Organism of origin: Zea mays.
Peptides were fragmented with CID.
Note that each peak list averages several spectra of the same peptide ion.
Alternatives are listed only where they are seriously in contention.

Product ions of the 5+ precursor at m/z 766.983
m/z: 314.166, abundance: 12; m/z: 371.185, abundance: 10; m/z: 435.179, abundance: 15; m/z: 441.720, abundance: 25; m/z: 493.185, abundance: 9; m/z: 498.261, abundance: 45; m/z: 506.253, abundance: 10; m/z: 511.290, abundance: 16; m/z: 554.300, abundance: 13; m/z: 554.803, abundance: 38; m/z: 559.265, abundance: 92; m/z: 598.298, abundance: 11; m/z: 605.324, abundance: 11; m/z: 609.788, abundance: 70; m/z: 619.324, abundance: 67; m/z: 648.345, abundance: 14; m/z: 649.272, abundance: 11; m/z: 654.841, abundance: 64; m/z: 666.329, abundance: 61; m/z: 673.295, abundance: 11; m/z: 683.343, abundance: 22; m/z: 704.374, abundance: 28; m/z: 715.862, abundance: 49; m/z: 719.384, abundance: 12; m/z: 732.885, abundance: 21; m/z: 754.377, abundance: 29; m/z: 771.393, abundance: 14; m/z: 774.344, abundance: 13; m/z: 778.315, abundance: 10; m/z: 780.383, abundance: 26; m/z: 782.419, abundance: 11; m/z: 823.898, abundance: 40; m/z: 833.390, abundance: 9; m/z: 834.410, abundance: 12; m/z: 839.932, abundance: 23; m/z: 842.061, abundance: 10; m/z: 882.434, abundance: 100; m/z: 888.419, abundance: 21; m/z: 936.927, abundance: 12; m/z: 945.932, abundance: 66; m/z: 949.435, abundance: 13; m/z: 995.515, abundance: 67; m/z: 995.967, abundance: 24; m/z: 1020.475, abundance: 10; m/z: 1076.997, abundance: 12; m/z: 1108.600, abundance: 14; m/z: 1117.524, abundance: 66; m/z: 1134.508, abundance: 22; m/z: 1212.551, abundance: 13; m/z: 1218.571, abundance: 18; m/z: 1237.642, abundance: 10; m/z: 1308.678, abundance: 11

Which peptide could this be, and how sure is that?
IGHFVEAQILEAVGVDYVDESEVLTPADDAHHINK
Estimated confidence: near certain, 99%

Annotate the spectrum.
| m/z | ion |
|---|---|
| 314.17 | LEA internal |
| 371.19 | VGVD internal |
| 435.18 | GVDY internal |
| 441.72 | b8++ |
| 493.19 | DYVD internal |
| 498.26 | b9++ |
| 511.29 | y4+ |
| 554.30 | b5+ |
| 554.80 | b10++ |
| 559.27 | y10++ |
| 609.79 | y11++ |
| 619.32 | b11++ |
| 648.35 | y5+ |
| 654.84 | b12++ |
| 666.33 | y12++ |
| 683.34 | b6+ |
| 704.37 | b13++ |
| 715.86 | y13++ |
| 719.38 | y6+ |
| 732.89 | b14++ |
| 754.38 | b7+ |
| 780.38 | y14++ |
| 782.42 | b15++ |
| 823.90 | y15++ |
| 834.41 | y7+ |
| 839.93 | b16++ |
| 882.43 | b8+ |
| 888.42 | y16++ |
| 936.93 | y17-H2O++ |
| 945.93 | y17++ |
| 949.44 | y8+ |
| 995.52 | b9+ |
| 1020.48 | y9+ |
| 1077.00 | y19++ |
| 1108.60 | b10+ |
| 1117.52 | y10+ |
| 1134.51 | y20++ |
| 1212.55 | y22++ |
| 1218.57 | y11+ |
| 1237.64 | b11+ |
| 1308.68 | b12+ |